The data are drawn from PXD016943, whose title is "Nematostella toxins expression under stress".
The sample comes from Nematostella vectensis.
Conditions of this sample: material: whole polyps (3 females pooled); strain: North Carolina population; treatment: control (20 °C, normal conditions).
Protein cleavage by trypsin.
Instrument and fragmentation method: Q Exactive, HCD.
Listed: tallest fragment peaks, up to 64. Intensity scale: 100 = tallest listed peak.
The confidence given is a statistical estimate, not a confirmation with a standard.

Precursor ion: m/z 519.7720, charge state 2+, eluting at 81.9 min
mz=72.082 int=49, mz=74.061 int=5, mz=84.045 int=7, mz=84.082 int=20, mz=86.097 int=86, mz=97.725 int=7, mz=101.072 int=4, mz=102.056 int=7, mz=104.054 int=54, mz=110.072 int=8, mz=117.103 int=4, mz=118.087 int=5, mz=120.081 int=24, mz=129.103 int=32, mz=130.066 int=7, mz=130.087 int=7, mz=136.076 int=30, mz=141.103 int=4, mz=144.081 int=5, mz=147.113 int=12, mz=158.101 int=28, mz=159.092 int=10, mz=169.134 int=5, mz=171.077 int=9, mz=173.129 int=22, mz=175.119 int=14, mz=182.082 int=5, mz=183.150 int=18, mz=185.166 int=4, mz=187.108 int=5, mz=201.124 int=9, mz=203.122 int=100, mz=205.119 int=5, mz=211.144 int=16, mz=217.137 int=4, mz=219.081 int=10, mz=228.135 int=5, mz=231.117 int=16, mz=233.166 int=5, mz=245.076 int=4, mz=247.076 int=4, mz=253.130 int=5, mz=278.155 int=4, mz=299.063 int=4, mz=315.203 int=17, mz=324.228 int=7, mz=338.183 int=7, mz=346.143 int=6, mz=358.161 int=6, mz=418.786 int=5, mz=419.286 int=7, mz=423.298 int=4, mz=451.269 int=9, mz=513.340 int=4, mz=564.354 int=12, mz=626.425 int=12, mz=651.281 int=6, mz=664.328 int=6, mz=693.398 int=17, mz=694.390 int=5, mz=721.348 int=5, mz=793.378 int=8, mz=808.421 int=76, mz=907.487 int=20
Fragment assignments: 72.08: immonium V | 84.05: immonium E-H2O | 86.10: immonium L/I | 102.06: immonium E | 104.05: immonium M | 136.08: immonium Y | 175.12: y1 | 203.12: a2 | 231.12: b2 | 245.08: internal-DE | 338.18: y2 | 346.14: b3 | 358.16: internal-DEL | 451.27: y3 | 564.35: y4 | 693.40: y5 | 808.42: y6 | 907.49: y7
Best candidate: MVDELLYR
Estimated confidence: very strong
Elemental formula: C46H75N11O14S | Theoretical neutral mass: 1037.5216 Da | Precursor mass error: +7.6 ppm | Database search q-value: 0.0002 | Neutral mass: 1037.529 Da